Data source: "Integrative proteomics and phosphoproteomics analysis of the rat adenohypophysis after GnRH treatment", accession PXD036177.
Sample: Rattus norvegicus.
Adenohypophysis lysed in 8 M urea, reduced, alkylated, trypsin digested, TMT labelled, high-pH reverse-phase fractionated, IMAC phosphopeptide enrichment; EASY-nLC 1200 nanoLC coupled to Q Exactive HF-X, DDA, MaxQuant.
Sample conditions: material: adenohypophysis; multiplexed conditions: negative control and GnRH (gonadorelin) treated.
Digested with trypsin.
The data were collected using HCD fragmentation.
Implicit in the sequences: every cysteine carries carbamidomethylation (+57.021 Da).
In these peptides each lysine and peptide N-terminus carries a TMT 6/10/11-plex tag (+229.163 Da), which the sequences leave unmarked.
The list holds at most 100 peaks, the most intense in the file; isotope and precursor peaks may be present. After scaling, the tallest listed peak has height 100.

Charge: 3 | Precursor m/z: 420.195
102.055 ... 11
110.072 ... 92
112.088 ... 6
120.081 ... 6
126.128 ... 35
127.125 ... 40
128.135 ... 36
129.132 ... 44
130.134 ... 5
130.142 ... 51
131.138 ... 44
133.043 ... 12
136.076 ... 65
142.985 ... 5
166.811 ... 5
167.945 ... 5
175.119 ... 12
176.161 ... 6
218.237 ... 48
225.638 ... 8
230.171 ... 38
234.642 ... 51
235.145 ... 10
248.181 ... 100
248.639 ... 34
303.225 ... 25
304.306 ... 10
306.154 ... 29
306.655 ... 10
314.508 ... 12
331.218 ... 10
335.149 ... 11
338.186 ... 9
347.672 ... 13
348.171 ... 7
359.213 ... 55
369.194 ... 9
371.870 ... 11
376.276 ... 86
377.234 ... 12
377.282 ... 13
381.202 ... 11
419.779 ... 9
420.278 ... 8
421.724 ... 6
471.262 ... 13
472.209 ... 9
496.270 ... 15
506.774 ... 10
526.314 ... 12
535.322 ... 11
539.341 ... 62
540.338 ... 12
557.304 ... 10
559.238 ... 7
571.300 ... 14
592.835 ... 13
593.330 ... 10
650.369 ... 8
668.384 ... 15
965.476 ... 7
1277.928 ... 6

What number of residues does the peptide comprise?
Length: 7 residues.

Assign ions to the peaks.
mz,ion
110.072,H immonium
136.076,Y immonium
130.142,tag reporter
129.132,tag reporter
131.138,tag reporter
127.125,tag reporter
230.171,tag ion
128.135,tag reporter
126.128,tag reporter
377.234,b(1)
133.043,C(cam) immonium
175.119,y(1)
335.149,y(2)
472.209,y(3)
559.238,y(4)
120.081,F immonium
112.088,R-NH3 immonium
130.134,tag reporter

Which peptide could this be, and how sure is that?
FYCSHCR (confident)

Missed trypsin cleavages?
Missed cleavages: none.